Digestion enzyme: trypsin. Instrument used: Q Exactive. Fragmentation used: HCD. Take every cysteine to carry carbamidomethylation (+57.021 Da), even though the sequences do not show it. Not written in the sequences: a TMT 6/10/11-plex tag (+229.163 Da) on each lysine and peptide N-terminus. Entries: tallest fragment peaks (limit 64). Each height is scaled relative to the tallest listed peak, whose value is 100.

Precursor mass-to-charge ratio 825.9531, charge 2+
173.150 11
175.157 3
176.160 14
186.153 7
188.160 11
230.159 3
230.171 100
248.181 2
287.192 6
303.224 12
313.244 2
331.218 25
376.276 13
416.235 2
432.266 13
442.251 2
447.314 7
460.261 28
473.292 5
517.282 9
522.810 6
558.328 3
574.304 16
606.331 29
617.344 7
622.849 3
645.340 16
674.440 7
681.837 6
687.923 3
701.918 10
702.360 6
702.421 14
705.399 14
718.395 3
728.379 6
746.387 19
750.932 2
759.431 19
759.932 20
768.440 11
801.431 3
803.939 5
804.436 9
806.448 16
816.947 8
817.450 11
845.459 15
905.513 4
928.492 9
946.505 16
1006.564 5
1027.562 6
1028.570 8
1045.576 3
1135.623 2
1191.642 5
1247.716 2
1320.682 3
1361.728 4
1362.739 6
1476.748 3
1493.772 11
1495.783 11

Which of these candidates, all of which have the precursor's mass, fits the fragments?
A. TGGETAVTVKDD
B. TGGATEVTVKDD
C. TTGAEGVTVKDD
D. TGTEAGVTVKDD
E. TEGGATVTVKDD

Best fit: E
Compare the matched b and y ions: 13 for A, 14 for B, 13 for C, 13 for D and 18 for E.

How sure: 99%
Fragment ions: 606.331: y(3), 705.399: y(4), 806.448: y(5), 905.513: y(6), 1006.564: y(7), 1191.642: y(10), 1320.682: y(11), 331.218: b(1), 460.261: b(2), 517.282: b(3), 574.304: b(4), 645.340: b(5), 746.387: b(6), 845.459: b(7), 946.505: b(8), 1045.576: b(9), 701.918: b(10) 2+, 759.431: b(11) 2+, 442.251: b(2)-H2O, 728.379: b(6)-H2O, 928.492: b(8)-H2O, 1027.562: b(9)-H2O, 303.224: a(1), 432.266: a(2), 617.344: a(5), 718.395: a(6), 816.947: parent-H2O 2+, 473.292: internal KD, 230.171: cleaved tag, 702.421: b(10) 2+ isotope, 759.932: b(11) 2+ isotope, 817.450: parent-H2O 2+ isotope